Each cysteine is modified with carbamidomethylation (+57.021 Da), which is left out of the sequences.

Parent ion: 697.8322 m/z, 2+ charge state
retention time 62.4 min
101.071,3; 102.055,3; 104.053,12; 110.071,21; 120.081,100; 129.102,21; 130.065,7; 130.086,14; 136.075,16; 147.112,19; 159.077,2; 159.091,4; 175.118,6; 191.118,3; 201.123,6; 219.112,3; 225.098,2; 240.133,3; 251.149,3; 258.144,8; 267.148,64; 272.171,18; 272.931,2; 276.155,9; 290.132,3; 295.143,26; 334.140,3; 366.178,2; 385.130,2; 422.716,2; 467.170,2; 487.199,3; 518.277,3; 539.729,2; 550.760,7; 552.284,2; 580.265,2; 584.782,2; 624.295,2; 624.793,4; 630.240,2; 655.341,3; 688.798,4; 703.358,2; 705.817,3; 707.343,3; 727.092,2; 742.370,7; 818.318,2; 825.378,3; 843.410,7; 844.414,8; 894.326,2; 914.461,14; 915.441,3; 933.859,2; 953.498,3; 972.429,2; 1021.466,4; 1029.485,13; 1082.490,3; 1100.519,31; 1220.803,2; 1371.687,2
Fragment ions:
m/z 147.112: y1
m/z 276.155: y2
m/z 518.277: y4
m/z 655.341: y5
m/z 742.370: y6
m/z 843.410: y7
m/z 914.461: y8
m/z 1029.485: y9
m/z 1100.519: y10
m/z 550.760: y10 2+
m/z 624.295: y11 2+
m/z 295.143: b2
m/z 366.178: b3
m/z 129.102: y1-H2O
m/z 130.086: y1-NH3
m/z 258.144: y2-H2O
m/z 1082.490: y10-H2O
m/z 267.148: a2
m/z 191.118: internal-FA-CO
m/z 219.112: internal-FA
m/z 225.098: internal-SH
m/z 251.149: internal-HL
m/z 334.140: internal-FAD
m/z 102.055: imm. E
m/z 110.071: imm. H
m/z 120.081: imm. F
m/z 624.793: y11 2+ iso1
m/z 844.414: y7 iso1
Interpretation: FFADATSHLEEK (confident)
Precursor mass error: -1.1 ppm
Residues the ladder does not order: L9-E10

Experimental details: Sample from Homo sapiens. Precursors were fragmented using HCD.